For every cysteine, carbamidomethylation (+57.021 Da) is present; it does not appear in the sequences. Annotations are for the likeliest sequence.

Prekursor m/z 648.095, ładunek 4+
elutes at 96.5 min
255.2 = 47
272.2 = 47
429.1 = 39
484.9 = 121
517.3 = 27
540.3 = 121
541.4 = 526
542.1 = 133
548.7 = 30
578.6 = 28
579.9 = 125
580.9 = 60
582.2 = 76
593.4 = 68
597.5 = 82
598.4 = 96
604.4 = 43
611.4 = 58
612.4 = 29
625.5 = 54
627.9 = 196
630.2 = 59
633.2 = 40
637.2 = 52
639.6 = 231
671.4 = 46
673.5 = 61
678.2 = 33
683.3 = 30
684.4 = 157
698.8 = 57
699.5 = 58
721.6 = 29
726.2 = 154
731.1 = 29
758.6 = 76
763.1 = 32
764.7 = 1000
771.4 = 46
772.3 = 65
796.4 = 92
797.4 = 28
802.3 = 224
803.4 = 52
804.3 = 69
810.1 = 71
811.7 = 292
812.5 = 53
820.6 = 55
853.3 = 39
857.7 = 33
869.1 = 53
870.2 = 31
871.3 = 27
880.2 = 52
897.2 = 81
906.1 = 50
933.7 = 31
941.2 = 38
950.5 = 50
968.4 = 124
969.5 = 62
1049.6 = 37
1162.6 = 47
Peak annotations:
484.9: b10²⁺
540.3: b6
541.4: y13³⁺
579.9: y14³⁺
593.4: y5-H2O
597.5: b12²⁺
598.4: b17³⁺
611.4: y5
612.4: y5+i
684.4: y17³⁺
763.1: y12²⁺
811.7: y13²⁺
869.1: y14²⁺
897.2: b17²⁺
950.5: b10-H2O
968.4: b10
969.5: b10+i
Proposed peptide: ARLAGAPSEDPQFPKVQWPPREL (0.99)
Formula: C118H181N33O33 | Intensity explained: 35% | Cleavages seen: 7 of 22 | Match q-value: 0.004 | Protein: Sulfhydryl oxidase 1 (QSOX1, O00391) | Measured neutral mass: 2588.351 Da | Peptide ends: one end was not made by the enzyme | Residues the ladder does not order: A1-A6, P7-E9, F13-Q17, P19-L23

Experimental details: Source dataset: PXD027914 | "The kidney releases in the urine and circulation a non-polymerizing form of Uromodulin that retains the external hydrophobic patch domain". Taxon: Homo sapiens. Conditions of this sample: method: Orbitrap Fusion Lumos, chymotrypsin digest, CID. Protein digestion was performed with chymotrypsin. Dissociation method: CID. The fragment scans are low resolution (about ±0.5 m/z).